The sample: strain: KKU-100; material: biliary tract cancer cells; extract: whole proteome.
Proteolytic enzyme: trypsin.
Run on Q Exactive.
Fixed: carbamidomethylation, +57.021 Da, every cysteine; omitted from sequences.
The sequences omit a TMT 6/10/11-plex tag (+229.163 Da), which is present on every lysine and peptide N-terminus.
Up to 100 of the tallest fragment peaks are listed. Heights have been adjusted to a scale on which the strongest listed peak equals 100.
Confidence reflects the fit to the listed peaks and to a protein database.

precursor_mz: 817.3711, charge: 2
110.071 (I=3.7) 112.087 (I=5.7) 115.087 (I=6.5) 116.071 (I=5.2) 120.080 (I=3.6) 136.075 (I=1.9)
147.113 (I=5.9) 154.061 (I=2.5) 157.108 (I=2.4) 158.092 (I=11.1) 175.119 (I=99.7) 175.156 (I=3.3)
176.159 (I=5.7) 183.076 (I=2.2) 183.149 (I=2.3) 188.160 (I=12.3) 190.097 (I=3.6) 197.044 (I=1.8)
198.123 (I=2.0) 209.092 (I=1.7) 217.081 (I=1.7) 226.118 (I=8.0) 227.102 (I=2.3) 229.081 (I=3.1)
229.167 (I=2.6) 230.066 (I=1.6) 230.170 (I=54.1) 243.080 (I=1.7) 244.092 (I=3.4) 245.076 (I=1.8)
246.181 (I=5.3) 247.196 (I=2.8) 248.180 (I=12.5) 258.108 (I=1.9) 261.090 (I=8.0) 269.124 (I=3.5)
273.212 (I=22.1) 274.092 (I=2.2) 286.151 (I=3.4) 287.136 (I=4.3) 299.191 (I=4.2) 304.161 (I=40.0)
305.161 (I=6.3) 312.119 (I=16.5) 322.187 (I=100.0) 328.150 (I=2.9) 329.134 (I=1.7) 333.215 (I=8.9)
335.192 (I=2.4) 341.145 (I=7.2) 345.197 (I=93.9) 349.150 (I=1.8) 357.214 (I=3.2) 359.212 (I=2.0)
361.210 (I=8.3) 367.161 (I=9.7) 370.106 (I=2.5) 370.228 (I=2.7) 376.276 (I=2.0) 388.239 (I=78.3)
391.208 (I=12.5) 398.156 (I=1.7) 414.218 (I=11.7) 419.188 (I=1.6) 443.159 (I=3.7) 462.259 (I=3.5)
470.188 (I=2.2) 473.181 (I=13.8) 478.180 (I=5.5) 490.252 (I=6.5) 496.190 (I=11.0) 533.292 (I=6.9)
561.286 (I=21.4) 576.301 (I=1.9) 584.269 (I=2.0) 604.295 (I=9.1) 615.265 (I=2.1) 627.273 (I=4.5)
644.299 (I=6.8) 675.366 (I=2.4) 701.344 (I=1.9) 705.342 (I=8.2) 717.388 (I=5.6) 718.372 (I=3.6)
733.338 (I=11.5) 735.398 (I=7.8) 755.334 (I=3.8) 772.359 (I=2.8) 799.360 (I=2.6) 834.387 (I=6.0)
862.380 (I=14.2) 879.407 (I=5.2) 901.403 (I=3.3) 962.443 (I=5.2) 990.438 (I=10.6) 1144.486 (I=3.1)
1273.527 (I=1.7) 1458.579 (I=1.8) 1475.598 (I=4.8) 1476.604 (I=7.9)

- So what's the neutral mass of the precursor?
  In daltons, 1632.728, from (m/z − 1.00728) × 2.

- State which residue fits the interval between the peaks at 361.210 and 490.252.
  Gap of 129.042 observed, consistent with residue mass 129.043 for glutamate (E).

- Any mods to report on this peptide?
  No modification to report.

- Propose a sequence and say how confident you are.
  MENEEQPQDER
Confidence: firm

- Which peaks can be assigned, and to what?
  y1 at 175.119, tag ion at 230.170, y2 at 304.161, b5 at 862.380, b4 at 733.338, y1-NH3 at 158.092, b6 at 990.438, b3 at 604.295, a1 at 333.215, b1 at 361.210, a4 at 705.342, internal-PQD at 341.145, y5 at 644.299, b2 at 490.252, a5 at 834.387, imm. R-NH3 at 112.087, a6 at 962.443, y5-NH3 at 627.273, y2-NH3 at 287.136, y6-NH3 at 755.334, a2 at 462.259, y2-H2O at 286.151, y7 at 901.403, y9 at 1144.486, y6 at 772.359, y1-H2O at 157.108, internal-PQDE at 470.188, a3 at 576.301, y10 at 1273.527, y3 at 419.188

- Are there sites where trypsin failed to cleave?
  No site was missed.